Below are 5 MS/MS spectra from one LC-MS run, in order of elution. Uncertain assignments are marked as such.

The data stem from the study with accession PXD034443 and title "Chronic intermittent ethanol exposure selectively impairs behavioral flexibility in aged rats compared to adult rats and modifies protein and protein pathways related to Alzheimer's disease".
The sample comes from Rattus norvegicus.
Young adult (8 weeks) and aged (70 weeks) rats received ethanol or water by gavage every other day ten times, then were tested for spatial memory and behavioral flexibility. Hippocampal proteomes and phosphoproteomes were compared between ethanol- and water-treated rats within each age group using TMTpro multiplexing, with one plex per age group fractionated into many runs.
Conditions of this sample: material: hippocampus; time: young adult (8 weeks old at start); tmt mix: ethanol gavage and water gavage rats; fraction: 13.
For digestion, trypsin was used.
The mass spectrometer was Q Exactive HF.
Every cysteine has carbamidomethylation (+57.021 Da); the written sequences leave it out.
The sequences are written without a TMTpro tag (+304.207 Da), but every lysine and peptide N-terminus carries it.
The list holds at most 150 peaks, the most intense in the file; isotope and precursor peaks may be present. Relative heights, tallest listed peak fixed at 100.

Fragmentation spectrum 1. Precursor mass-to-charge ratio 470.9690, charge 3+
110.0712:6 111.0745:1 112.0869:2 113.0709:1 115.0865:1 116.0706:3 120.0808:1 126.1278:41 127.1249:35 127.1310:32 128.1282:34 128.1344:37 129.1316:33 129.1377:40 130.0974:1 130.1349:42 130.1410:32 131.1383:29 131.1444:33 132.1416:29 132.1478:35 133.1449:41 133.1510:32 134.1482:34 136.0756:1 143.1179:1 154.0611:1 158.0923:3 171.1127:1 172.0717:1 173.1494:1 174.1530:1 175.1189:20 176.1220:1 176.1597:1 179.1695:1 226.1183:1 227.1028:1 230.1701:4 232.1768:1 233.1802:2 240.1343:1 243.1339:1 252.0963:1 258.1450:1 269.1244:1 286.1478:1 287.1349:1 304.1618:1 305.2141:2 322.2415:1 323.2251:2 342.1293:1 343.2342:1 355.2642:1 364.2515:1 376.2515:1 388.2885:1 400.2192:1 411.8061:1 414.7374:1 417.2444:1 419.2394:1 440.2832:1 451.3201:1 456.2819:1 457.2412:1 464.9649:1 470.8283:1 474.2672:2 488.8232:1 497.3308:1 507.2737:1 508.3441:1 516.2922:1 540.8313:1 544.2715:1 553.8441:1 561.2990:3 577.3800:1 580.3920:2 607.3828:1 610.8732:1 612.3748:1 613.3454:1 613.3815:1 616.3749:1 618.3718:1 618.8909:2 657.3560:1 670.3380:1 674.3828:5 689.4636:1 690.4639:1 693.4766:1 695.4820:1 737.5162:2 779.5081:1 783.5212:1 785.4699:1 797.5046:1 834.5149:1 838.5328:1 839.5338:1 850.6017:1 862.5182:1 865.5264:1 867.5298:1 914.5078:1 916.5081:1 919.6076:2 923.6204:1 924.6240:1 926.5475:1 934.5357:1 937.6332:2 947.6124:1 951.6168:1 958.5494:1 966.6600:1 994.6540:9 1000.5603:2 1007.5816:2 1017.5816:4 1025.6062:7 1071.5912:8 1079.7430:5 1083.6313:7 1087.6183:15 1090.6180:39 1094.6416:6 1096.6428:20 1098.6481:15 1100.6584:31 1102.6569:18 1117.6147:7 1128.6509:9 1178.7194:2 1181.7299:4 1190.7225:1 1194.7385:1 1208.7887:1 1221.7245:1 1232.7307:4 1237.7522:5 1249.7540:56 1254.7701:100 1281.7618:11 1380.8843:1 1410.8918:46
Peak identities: 1410.89 = precursor, 130.13 = reporter, 126.13 = reporter, 133.14 = reporter, 129.14 = reporter, 128.13 = reporter, 127.12 = reporter, 132.15 = reporter, 134.15 = reporter, 128.13 = reporter, 129.13 = reporter, 131.14 = reporter, 127.13 = reporter, 133.15 = reporter, 130.14 = reporter, 131.14 = reporter, 132.14 = reporter, 175.12 = y1, 994.65 = b4, 674.38 = y6, 561.30 = y5, 158.09 = y1-NH3, 618.89 = b6++, 737.52 = b1, 112.09 = imm R-NH3, 305.21 = intact tag, 474.27 = y4, 937.63 = b3, 850.60 = b2, 287.13 = y2-NH3, 304.16 = y2, 176.12 = y1 M+1, 966.66 = a4, 657.36 = y6-NH3, 464.96 = precursor-H2O+++, 417.24 = y3, 400.22 = y3-NH3, 457.24 = y4-NH3, 544.27 = y5-NH3, 286.15 = y2-H2O, 488.82 = b4-H2O++
Rank 1: KLSGLER - tentative; alternatively KLSGIER - speculative
Mass alone cannot separate the I and L versions.

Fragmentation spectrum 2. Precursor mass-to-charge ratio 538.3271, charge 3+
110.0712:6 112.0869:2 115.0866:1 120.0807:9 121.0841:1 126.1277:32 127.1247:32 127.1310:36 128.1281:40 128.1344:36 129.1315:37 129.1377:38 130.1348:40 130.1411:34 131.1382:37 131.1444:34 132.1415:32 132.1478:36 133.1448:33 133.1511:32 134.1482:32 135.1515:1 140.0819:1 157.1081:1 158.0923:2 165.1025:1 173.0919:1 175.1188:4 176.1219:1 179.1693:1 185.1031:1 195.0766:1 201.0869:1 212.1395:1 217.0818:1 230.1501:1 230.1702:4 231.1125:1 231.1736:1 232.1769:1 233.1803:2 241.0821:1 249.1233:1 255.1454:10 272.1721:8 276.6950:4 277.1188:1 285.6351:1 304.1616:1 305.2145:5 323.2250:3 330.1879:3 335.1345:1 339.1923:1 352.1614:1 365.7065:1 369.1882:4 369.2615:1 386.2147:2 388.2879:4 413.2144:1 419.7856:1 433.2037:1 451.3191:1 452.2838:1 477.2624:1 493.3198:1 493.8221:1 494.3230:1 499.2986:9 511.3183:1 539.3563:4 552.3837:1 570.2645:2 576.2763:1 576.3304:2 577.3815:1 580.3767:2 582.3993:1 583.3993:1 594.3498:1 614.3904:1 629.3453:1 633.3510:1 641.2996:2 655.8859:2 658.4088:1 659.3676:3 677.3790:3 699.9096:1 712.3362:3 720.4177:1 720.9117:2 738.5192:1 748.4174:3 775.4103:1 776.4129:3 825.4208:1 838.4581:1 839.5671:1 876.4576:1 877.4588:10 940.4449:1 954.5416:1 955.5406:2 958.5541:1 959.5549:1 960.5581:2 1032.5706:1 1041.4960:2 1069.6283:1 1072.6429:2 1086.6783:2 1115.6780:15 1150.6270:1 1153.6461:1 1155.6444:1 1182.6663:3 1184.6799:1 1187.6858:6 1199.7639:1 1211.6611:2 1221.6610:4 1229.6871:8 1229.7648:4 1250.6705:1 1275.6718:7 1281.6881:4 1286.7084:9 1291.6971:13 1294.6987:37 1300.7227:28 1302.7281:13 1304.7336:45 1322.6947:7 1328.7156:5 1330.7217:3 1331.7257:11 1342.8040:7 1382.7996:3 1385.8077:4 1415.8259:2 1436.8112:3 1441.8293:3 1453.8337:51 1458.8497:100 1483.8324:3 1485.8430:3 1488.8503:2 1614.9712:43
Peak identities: 128.13 = reporter, 130.13 = reporter, 129.14 = reporter, 131.14 = reporter, 129.13 = reporter, 132.15 = reporter, 127.13 = reporter, 128.13 = reporter, 130.14 = reporter, 131.14 = reporter, 133.14 = reporter, 134.15 = reporter, 132.14 = reporter, 133.15 = reporter, 126.13 = reporter, 127.12 = reporter, 255.15 = y2-NH3, 120.08 = imm F, 499.30 = y4, 272.17 = y2, 305.21 = intact tag, 175.12 = y1, 369.19 = y3-NH3, 158.09 = y1-NH3, 112.09 = imm R-NH3, 386.21 = y3, 876.46 = y7, 121.08 = imm F M+1, 176.12 = y1 M+1, 775.41 = y6, 369.26 = b1++, 419.79 = b2++, 493.32 = b3++, 135.15 = reporter, 157.11 = y1-H2O
Rank 1: KTFEINPR - good

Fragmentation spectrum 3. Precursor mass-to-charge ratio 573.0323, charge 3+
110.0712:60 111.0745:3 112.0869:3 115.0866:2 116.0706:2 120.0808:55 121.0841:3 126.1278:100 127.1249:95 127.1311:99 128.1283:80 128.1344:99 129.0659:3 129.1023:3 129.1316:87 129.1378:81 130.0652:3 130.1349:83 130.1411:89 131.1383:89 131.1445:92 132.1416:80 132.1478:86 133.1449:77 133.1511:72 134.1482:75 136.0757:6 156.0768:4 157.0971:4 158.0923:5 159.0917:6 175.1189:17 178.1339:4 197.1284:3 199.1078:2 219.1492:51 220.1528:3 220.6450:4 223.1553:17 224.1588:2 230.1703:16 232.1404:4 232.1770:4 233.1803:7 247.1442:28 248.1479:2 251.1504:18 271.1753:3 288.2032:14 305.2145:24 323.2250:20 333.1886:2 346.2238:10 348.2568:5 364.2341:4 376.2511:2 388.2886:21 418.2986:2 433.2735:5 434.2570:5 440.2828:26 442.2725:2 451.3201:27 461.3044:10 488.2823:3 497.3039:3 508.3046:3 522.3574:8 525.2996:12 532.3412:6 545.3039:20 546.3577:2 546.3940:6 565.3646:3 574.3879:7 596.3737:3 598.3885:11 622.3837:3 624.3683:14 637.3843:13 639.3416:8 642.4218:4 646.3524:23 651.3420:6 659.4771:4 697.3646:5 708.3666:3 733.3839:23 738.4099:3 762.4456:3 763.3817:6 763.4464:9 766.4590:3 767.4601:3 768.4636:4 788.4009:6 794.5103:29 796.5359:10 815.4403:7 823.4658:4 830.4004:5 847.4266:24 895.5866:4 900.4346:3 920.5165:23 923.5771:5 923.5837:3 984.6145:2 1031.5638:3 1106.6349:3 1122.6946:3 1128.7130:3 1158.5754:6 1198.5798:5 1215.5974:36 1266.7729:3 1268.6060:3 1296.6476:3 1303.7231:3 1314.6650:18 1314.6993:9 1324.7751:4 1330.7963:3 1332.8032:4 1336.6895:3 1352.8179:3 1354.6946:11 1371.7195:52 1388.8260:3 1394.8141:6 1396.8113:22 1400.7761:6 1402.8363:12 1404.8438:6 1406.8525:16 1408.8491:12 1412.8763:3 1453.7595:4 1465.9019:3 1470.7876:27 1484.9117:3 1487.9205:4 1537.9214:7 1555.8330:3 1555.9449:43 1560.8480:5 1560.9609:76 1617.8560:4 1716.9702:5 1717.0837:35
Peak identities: 126.13 = reporter, 128.13 = reporter, 127.13 = reporter, 127.12 = reporter, 131.14 = reporter, 130.14 = reporter, 131.14 = reporter, 129.13 = reporter, 132.15 = reporter, 130.13 = reporter, 129.14 = reporter, 128.13 = reporter, 132.14 = reporter, 133.14 = reporter, 134.15 = reporter, 133.15 = reporter, 120.08 = imm F, 1717.08 = precursor, 794.51 = y4, 451.32 = y1, 305.21 = intact tag, 598.39 = y2, 434.26 = b1, 923.58 = b3, 642.42 = y6++, 895.59 = a3, 121.08 = imm F M+1, 1266.77 = b6
Rank 1: EGKPVFK - good

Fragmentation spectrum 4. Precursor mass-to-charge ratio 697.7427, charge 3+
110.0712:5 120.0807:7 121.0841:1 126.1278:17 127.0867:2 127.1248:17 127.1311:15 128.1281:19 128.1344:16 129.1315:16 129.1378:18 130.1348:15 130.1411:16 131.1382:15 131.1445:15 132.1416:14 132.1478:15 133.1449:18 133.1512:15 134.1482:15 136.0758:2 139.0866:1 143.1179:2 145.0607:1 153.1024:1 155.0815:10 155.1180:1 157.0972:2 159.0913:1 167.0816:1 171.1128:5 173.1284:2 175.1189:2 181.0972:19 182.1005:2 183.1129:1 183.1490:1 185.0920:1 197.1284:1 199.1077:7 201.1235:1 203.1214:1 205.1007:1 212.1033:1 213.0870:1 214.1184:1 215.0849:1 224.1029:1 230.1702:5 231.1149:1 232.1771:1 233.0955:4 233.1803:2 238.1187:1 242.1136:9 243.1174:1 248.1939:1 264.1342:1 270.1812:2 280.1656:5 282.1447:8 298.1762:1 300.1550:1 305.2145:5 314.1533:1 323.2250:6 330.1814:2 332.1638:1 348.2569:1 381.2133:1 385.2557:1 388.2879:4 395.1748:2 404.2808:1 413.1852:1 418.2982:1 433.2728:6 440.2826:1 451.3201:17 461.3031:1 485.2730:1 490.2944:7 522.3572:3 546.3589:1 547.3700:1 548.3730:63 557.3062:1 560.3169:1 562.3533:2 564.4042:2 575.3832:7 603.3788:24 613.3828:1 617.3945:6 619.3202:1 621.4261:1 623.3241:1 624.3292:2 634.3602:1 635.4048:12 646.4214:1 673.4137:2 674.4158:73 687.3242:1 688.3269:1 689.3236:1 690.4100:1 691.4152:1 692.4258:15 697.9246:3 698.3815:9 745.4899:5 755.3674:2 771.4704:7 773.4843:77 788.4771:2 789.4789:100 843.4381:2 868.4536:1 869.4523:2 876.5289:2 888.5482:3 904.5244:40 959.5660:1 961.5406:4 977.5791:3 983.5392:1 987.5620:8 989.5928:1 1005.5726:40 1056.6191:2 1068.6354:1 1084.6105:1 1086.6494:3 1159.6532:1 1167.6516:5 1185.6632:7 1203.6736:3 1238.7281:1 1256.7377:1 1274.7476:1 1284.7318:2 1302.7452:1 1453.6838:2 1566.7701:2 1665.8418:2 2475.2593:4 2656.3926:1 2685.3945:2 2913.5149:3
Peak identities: 789.48 = y5, 773.48 = b5, 674.42 = b4, 548.37 = y2, 1005.57 = b7, 904.52 = b6, 603.38 = b3, 128.13 = reporter, 181.10 = internal TP-H2O, 133.14 = reporter, 129.14 = reporter, 126.13 = reporter, 127.12 = reporter, 451.32 = y1, 130.14 = reporter, 128.13 = reporter, 129.13 = reporter, 132.15 = reporter, 127.13 = reporter, 130.13 = reporter, 692.43 = y4, 131.14 = reporter, 133.15 = reporter, 131.14 = reporter, 134.15 = reporter, 132.14 = reporter, 635.40 = y3, 155.08 = internal PG, 242.11 = internal PGS, 282.14 = internal TPT-H2O, 987.56 = b7-H2O, 1185.66 = b9-H2O, 771.47 = y5-H2O, 575.38 = a3, 490.29 = b2, 199.11 = internal TP, 433.27 = b1, 617.39 = y3-H2O, 280.17 = internal PTV-H2O, 305.21 = intact tag, 745.49 = a5, 171.11 = internal GI, 233.10 = internal MT, 1086.65 = y8, 1203.67 = b9, 888.55 = y6, 977.58 = a7, 876.53 = a6, 143.12 = internal GI-CO, 1284.73 = b10-H2O, 182.10 = internal TP-H2O M+1, 127.09 = internal PG-CO, 173.13 = internal TV-CO, 157.10 = internal SP-CO, 185.09 = internal SP, 646.42 = a4, 231.11 = internal VM, 332.16 = internal VMT, 205.10 = internal MT-CO, 1084.61 = b8-H2O, 300.16 = internal TPT, 314.15 = internal VMT-H2O, 183.11 = internal TV-H2O, 298.18 = internal PTV, 1302.75 = b10, 243.12 = internal PGS M+1, 167.08 = internal SP-H2O, 201.12 = internal TV, 1274.75 = a10, 203.12 = internal VM-CO, 215.08 = internal MT-H2O, 224.10 = internal PGS-H2O, 197.13 = internal VP, 145.06 = internal GS, 989.59 = y7, 1068.64 = y8-H2O
Rank 1: QGIAVMTPTVPGSPK - firm

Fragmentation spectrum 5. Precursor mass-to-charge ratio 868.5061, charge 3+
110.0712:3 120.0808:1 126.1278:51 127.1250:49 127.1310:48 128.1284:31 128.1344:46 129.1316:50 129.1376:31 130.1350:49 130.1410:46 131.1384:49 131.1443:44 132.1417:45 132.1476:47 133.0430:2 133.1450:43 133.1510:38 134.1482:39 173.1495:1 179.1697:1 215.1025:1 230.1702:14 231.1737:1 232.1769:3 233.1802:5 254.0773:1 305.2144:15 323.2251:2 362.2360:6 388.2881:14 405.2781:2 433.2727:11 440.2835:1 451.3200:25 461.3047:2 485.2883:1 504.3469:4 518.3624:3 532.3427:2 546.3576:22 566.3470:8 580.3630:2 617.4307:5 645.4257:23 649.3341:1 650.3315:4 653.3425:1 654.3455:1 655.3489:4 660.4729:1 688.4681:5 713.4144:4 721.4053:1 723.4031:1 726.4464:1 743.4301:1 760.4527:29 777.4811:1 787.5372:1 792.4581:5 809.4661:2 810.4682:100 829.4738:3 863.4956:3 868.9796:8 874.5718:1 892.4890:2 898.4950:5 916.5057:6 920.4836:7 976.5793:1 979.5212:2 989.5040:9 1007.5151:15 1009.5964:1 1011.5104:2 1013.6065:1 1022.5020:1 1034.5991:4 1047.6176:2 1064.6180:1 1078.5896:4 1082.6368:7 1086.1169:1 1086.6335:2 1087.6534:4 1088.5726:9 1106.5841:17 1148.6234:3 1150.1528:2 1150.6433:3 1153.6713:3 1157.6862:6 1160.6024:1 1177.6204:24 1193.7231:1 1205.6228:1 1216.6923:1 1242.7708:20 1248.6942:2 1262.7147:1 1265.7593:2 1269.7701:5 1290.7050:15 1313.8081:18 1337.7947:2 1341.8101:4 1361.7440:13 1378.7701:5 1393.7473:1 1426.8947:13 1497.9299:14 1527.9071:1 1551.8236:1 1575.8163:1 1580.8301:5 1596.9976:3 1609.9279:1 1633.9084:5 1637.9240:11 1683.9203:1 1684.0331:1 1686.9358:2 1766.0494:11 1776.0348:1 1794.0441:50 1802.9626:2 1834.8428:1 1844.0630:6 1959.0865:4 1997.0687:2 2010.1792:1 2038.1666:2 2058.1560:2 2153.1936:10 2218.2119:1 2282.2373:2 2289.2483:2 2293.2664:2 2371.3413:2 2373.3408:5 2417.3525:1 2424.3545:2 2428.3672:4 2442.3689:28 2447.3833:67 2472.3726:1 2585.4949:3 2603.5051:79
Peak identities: 810.47 = y4, 2603.51 = precursor, 126.13 = reporter, 129.13 = reporter, 1794.04 = b12, 127.13 = reporter, 131.14 = reporter, 130.14 = reporter, 127.13 = reporter, 132.15 = reporter, 130.14 = reporter, 128.13 = reporter, 132.14 = reporter, 131.14 = reporter, 133.15 = reporter, 134.15 = reporter, 133.15 = reporter, 128.13 = reporter, 129.14 = reporter, 760.45 = b5, 451.32 = y1, 1177.62 = b9, 645.43 = b4, 546.36 = b3, 1242.77 = y5, 1313.81 = y6, 1106.58 = b8, 1290.71 = b10, 305.21 = intact tag, 1007.52 = b7, 1497.93 = y8, 1361.74 = b11, 1426.89 = y7, 1766.05 = a12, 433.27 = b2, 2153.19 = b15, 989.50 = b7-H2O, 1088.57 = b8-H2O, 566.35 = y2, 920.48 = b6, 362.24 = b1, 1844.06 = y11, 617.43 = a4, 792.46 = y4-H2O, 688.47 = internal ALAK, 1959.09 = y12, 504.35 = internal AK, 1078.59 = a8, 713.41 = y3, 1597.00 = y9, 518.36 = a3, 405.28 = a2, 2058.16 = y13, 892.49 = a6, 2038.17 = b14, 979.52 = a7, 133.04 = imm C(cam), 2010.18 = a14, 1086.12 = y14++, 1684.03 = y10, 120.08 = imm F, 1262.71 = a10, 215.10 = internal VD, 1776.03 = b12-H2O
Rank 1: GALVDCSVALAKPFDK - firm